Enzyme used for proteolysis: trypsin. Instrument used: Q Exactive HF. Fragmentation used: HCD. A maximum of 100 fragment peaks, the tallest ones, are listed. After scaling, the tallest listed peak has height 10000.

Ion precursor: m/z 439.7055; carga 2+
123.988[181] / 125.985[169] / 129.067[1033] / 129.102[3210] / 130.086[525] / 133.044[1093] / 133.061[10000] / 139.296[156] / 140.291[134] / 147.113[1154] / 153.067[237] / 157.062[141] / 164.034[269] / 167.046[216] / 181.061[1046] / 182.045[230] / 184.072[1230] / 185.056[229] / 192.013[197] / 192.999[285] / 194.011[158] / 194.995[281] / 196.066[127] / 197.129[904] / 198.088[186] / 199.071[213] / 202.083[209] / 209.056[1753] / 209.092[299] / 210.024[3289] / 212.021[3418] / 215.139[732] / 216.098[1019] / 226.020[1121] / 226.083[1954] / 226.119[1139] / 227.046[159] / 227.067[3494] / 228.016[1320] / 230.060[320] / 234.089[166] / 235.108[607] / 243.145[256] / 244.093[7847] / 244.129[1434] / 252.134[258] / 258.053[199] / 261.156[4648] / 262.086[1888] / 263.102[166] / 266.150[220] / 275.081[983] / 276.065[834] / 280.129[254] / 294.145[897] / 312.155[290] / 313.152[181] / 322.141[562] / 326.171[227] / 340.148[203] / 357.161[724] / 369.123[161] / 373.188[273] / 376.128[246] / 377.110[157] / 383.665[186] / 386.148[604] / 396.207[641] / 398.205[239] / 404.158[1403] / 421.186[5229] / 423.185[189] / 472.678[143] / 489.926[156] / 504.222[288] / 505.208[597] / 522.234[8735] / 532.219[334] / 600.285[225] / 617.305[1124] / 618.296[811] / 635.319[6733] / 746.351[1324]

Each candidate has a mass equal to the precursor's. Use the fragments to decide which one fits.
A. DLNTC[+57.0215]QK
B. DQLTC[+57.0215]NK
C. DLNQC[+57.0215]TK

B
Looking at matched b and y ions, we get 1 for A, 6 for B and 1 for C.

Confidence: 99%
Fragment ions: y1-H2O 129.102 | y1-NH3 130.086 | immonium C(cam) 133.044 | y1 147.113 | int. LT-H2O 197.129 | int. LT 215.139 | a2 216.098 | b2-H2O 226.083 | b2-NH3 227.067 | int. TC[+57.0215]-CO 234.089 | y2-H2O 243.145 | b2 244.093 | y2-NH3 244.129 | y2 261.156 | int. TC[+57.0215] 262.086 | int. C[+57.0215]N 275.081 | b3-NH3 340.148 | y6-H2O^2 373.188 | int. TC[+57.0215]N 376.128 | y3-NH3 404.158 | y3 421.186 | y4-H2O 504.222 | y4-NH3 505.208 | y4 522.234 | y5-H2O 617.305 | y5-NH3 618.296 | y5 635.319 | y6-NH3 746.351